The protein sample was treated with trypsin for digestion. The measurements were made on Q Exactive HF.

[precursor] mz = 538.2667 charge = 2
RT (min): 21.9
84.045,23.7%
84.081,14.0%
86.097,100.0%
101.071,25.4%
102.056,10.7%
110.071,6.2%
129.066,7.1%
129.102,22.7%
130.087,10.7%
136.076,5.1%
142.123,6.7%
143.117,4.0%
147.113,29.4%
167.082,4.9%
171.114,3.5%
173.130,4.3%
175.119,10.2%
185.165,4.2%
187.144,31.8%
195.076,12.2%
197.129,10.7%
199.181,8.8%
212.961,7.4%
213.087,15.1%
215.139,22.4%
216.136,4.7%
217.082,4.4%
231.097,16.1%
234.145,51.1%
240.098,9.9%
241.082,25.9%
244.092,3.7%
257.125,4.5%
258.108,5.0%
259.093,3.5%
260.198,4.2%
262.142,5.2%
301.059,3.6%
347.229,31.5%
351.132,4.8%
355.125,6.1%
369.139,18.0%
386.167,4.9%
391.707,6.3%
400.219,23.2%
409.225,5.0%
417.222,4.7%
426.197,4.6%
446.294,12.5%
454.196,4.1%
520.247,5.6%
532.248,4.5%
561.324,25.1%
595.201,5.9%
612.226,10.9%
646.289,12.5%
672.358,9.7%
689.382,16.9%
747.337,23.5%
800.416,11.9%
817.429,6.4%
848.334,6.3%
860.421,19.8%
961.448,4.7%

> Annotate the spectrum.
y1 = 147.113, y2 = 234.145, y3 = 347.229, y4 = 446.294, y5 = 561.324, y6 = 689.382, y7^2+ = 409.225, b2 = 259.093, y1-H2O = 129.102, y1-NH3 = 130.087, y2-H2O = 216.136, y4-NH3^2+ = 215.139, y6-NH3 = 672.358, y7-NH3 = 800.416, y7-H2O^2+ = 400.219, b2-H2O = 241.082, b3-H2O = 369.139, b5-H2O = 612.226, a1 = 102.056, a2 = 231.097, int EQ-H2O = 240.098, int QD = 244.092, int QQ = 257.125, int EQ = 258.108, int EQQ = 386.167, E-H2O immonium = 84.045, K-NH3 immonium = 84.081, L/I immonium = 86.097, Q immonium = 101.071

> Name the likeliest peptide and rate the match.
{"EEQQDVLSK": "almost certain"}

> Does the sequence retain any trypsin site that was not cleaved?
Zero.

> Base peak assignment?
The peak at m/z 86.097 is assigned to L/I immonium, which represents the immonium ion of leucine or isoleucine.

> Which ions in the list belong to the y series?
y1, y2, y3, y4, y5, y6 and y7.

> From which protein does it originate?
Cyclin-G-associated kinase (GAK, F1MIB2), residues 729 to 737.